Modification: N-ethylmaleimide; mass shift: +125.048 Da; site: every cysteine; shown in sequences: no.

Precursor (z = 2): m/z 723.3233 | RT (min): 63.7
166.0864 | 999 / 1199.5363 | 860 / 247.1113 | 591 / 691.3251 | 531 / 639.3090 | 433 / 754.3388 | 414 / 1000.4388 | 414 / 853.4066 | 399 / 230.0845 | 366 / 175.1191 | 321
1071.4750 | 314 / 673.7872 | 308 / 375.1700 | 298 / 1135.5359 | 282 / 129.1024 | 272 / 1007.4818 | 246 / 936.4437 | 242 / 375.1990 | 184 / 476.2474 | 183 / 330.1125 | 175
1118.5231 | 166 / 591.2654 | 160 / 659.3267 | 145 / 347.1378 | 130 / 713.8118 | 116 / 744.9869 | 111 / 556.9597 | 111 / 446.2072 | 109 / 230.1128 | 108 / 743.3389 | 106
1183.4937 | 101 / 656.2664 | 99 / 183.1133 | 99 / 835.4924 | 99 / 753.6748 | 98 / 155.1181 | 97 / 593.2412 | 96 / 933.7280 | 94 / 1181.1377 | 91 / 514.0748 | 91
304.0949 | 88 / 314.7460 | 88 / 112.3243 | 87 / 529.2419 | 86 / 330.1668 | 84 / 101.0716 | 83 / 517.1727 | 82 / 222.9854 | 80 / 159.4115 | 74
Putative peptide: VM[Oxidation]QAM[Oxidation]VDYTAER
Conf.: 99%
Modifications: oxidation on M2 and oxidation on M5; Chemical formula: C59H96N16O22S2; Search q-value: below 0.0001; Protein match: Obelus (obe, Q9VF56); Neutral mass: 1444.632 Da; Residues the ladder does not order: A10-E11
Labelled peaks: 1199.54: y(10); 247.11: b(2); 691.33: p-CH4SO²⁺; 639.31: y(5); 754.34: y(6); 1000.44: y(8); 853.41: y(7); 175.12: y(1); 1071.48: y(9); 673.79: y(11)²⁺; 375.17: b(3); 1135.54: y(10)-CH4SO; 1007.48: y(9)-CH4SO; 936.44: y(8)-CH4SO; 375.20: y(3); 476.25: y(4); 591.27: y(10)-H2O²⁺; 347.14: M[Oxidation]QA internal; 446.21: b(4); 743.34: b(7)-CH4SO; 183.11: b(2)-CH4SO; 593.24: b(5); 529.24: b(5)-CH4SO; 101.07: imm(Q)

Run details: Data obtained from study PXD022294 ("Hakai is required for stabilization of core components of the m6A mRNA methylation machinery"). The analysed material came from Drosophila melanogaster. The proteins were cleaved with trypsin. These are HCD spectra acquired on Q Exactive Plus.